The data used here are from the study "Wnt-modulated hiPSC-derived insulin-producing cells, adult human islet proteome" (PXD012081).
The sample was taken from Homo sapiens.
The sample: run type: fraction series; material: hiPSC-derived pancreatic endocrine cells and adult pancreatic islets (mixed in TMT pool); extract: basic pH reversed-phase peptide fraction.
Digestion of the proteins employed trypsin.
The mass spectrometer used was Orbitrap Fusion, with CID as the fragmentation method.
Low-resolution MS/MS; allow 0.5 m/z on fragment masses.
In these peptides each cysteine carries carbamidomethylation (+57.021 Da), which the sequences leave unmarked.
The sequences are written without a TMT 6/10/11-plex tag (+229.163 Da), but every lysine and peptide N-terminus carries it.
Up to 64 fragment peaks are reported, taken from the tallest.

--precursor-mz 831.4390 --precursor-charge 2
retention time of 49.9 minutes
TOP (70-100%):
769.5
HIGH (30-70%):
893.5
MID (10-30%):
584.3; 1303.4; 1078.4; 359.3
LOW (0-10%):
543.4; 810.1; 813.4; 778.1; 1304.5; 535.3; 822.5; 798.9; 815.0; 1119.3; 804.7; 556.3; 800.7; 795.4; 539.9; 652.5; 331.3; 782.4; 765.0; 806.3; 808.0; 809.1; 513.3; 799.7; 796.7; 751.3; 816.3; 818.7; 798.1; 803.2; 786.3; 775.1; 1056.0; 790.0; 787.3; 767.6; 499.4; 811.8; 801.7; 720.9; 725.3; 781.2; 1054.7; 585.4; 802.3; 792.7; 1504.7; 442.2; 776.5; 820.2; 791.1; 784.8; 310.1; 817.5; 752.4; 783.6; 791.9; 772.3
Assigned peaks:
543.4: y5
769.5: y7 +PE
1078.4: y10 +PPD
539.9: y10++
1303.4: y13 +PGA
652.5: y13++
359.3: b1 +E
513.3: b3 +PG
584.3: b4 +A
893.5: b7 +PPD
751.3: y7-H2O
331.3: a1
556.3: a4
822.5: parent-H2O++
585.4: b4 isotope
1304.5: y13 isotope
Ranked matches:
#1 EPGAPPDPETPAVR (almost certain, 99%)
Matched intensity: 70%
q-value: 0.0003
Taxon: Homo sapiens